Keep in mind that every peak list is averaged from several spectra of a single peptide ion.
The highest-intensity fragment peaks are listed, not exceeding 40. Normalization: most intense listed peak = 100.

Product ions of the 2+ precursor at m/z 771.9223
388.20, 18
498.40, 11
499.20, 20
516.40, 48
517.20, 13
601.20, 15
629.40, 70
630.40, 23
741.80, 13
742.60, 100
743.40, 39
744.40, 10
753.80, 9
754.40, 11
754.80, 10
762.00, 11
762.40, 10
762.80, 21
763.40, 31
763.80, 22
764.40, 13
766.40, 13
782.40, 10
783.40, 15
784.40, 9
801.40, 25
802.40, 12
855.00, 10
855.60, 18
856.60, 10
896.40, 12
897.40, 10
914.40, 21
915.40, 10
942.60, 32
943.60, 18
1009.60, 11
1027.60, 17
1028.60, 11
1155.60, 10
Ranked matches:
* IDDEQSIIIQLQK 99%
Share of listed intensity explained: 73%; Cleavages seen: 6 of 12
Fragment ions:
388.20, 18 (y3)
498.40, 11 (y4-H2O)
499.20, 20 (?)
516.40, 48 (y4)
517.20, 13 (?)
601.20, 15 (b5)
629.40, 70 (y5)
630.40, 23 (y5 M+1)
741.80, 13 (?)
742.60, 100 (y6)
743.40, 39 (y6 M+1)
744.40, 10 (?)
753.80, 9 (?)
754.40, 11 (?)
754.80, 10 (?)
762.00, 11 (?)
762.40, 10 (?)
762.80, 21 (?)
763.40, 31 (prec-H2O^2)
763.80, 22 (?)
764.40, 13 (?)
766.40, 13 (?)
782.40, 10 (?)
783.40, 15 (b7-H2O)
784.40, 9 (?)
801.40, 25 (b7)
802.40, 12 (b7 M+1)
855.00, 10 (?)
855.60, 18 (y7)
856.60, 10 (y7 M+1)
896.40, 12 (b8-H2O)
897.40, 10 (?)
914.40, 21 (b8)
915.40, 10 (b8 M+1)
942.60, 32 (y8)
943.60, 18 (y8 M+1)
1009.60, 11 (b9-H2O)
1027.60, 17 (b9)
1028.60, 11 (b9 M+1)
1155.60, 10 (b10)

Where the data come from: Origin (species): Danio rerio. Spectra were acquired by CID fragmentation. MS2 resolution: low (0.5 m/z tolerance).